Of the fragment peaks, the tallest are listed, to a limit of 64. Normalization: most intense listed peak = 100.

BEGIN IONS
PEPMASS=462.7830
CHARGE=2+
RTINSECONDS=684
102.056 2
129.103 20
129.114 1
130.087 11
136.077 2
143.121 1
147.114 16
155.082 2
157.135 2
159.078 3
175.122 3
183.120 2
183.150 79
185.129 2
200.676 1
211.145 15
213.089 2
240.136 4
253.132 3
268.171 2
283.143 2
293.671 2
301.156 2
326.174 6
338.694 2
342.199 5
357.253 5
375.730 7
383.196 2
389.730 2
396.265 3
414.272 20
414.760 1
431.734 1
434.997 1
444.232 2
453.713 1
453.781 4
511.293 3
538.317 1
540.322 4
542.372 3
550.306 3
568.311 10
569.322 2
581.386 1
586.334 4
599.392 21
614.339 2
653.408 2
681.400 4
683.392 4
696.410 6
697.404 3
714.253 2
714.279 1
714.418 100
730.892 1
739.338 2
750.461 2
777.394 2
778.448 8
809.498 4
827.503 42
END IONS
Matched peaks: 129.103 (y1-H2O+) | 130.087 (y1-NH3+) | 147.114 (y1+) | 155.082 (int. GP) | 183.150 (a2+) | 211.145 (b2+) | 326.174 (b3+) | 357.253 (y3+) | 383.196 (b4+) | 389.730 (b8++) | 396.265 (y4-H2O+) | 414.272 (y4+) | 453.781 (parent-H2O++) | 511.293 (b5+) | 542.372 (y5+) | 550.306 (b6-H2O+) | 568.311 (b6+) | 599.392 (y6+) | 696.410 (y7-H2O+) | 697.404 (y7-NH3+) | 714.418 (y7+) | 750.461 (a8+) | 778.448 (b8+) | 809.498 (y8-H2O+) | 827.503 (y8+)
Matches:
* PIDGKGPIK (confidence 50%)
* PLDGKGPIK (confidence 50%)
Neutral mass: 923.551 Da

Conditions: The sample was obtained from Desulfofundulus sp. TPOSR. Experimental condition: strain: TPOSR (DSM 110707); genome: GCF_011393055.1; material: cells; treatment: methanol (20 mM) as electron donor; time: mid-exponential phase. Proteins were subjected to digestion with trypsin. Acquired on Orbitrap Exploris 480 with HCD.